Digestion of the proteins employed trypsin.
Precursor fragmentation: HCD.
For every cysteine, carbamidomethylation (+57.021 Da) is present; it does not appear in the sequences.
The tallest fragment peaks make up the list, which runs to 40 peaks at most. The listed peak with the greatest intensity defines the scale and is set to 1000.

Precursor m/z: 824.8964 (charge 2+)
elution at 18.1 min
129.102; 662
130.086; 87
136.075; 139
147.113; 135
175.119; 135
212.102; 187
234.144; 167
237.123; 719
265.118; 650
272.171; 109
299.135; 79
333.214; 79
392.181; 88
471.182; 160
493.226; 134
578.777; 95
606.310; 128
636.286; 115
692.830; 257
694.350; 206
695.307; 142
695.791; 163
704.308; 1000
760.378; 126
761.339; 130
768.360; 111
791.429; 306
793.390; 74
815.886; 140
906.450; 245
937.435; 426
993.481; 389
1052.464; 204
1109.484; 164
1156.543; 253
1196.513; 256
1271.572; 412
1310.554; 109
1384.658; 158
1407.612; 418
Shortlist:
1. LKPNSGN[Deamidated]GADLENYR	high, 99%
PTMs: deamidation on N7 | Formula: C69H109N21O26 | Theoretical neutral mass: 1647.7853 Da | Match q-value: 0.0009 | Protein's organism: Stylophora pistillata | Residues whose order the peaks leave open: G8-D10, L11-Y14
What each peak is: 136.075 immonium Y; 175.119 y1; 299.135 int. PNS; 471.182 int. PNSGN[Deamidated]; 694.350 y5; 695.307 y13-H2O++; 695.791 y13-NH3++; 704.308 y13++; 768.360 y14++; 815.886 p-H2O++; 937.435 y8; 1052.464 y9; 1109.484 y10; 1196.513 y11; 1310.554 y12; 1407.612 y13